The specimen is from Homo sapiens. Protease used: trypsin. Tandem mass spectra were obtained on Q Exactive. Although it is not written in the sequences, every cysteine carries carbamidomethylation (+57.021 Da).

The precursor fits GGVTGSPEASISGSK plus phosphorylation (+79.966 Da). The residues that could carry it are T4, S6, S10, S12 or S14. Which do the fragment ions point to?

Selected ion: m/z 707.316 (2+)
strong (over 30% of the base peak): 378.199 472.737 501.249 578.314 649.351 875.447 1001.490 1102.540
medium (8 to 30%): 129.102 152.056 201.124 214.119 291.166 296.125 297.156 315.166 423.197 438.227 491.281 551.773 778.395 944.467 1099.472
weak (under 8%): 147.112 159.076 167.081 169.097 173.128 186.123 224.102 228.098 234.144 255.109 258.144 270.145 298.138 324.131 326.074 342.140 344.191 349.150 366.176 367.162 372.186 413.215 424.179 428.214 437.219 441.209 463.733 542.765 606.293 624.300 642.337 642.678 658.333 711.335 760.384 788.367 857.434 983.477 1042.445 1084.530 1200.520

Evidence: b4 at 315.166, y10 at 1042.445 and y11 at 1099.472. Fits S6. Does not fit T4. The evidence from y6 at 578.314, y7 at 649.351 and y9 at 875.447 fits S6 and not S10. The fragment evidence, y4 at 378.199, y7 at 649.351 and y9 at 875.447, agrees with S6 but not with S12. The modification is placed on S6, which gives GGVTGS[+79.9663]PEASISGSK.

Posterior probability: 0.99
Assignments: y9 at 875.447, y10-H3PO4(2+) at 472.737, y11-H3PO4 at 1001.490, y7 at 649.351, y11-H3PO4(2+) at 501.249, y4 at 378.199, y12-H3PO4 at 1102.540, y6 at 578.314, y9(2+) at 438.227, b3 at 214.119, b4 at 315.166, y8 at 778.395, y10-H3PO4 at 944.467, int VT at 201.124, y12-H3PO4(2+) at 551.773, y3 at 291.166, y5 at 491.281, y11 at 1099.472, y1-H2O at 129.102, b4-H2O at 297.156, y9-H2O at 857.434, b6-H3PO4 at 441.209, y1 at 147.112, int TG at 159.076, int GVT at 258.144, int VT-CO at 173.128, int TGS[+79.9663] at 326.074, y8-H2O at 760.384, y2 at 234.144, y12 at 1200.520, a5 at 344.191, a3 at 186.123, int PEA at 298.138, y10 at 1042.445, b5 at 372.186, precursor-H3PO4(2+) at 658.333